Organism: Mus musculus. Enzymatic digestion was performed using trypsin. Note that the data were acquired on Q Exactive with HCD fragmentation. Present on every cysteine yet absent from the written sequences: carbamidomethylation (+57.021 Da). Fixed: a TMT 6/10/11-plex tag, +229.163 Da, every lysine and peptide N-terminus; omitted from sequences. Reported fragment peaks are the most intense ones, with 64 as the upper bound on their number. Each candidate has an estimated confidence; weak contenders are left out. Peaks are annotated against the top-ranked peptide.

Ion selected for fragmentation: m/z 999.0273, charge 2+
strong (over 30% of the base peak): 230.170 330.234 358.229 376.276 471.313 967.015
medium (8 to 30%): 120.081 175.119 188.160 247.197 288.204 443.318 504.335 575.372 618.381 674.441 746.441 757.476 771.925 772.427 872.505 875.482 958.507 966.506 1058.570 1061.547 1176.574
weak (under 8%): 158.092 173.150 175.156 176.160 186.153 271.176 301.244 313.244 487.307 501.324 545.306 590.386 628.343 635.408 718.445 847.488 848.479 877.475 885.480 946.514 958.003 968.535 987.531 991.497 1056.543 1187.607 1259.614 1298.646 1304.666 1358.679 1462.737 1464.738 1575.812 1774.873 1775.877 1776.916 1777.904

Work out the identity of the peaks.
{"376.28": "y1", "504.34": "y2", "575.37": "y3", "674.44": "y4", "358.23": "b1", "471.31": "b2", "618.38": "b3", "746.44": "b4", "875.48": "b5", "946.51": "b6", "1061.55": "b7", "1176.57": "b8", "487.31": "y2-NH3", "757.48": "y5-CH4SO", "872.51": "y6-CH4SO", "987.53": "y7-CH4SO", "1058.57": "y8-CH4SO", "1187.61": "y9-CH4SO", "1462.74": "y11-CH4SO", "1259.61": "b9-CH4SO", "1358.68": "b10-CH4SO", "330.23": "a1", "443.32": "a2", "590.39": "a3", "718.45": "a4", "847.49": "a5", "120.08": "imm F", "230.17": "cleaved tag"}

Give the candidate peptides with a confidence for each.
  QIFQEADDM[Oxidation]VAQK - 0.99

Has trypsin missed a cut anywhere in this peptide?
None.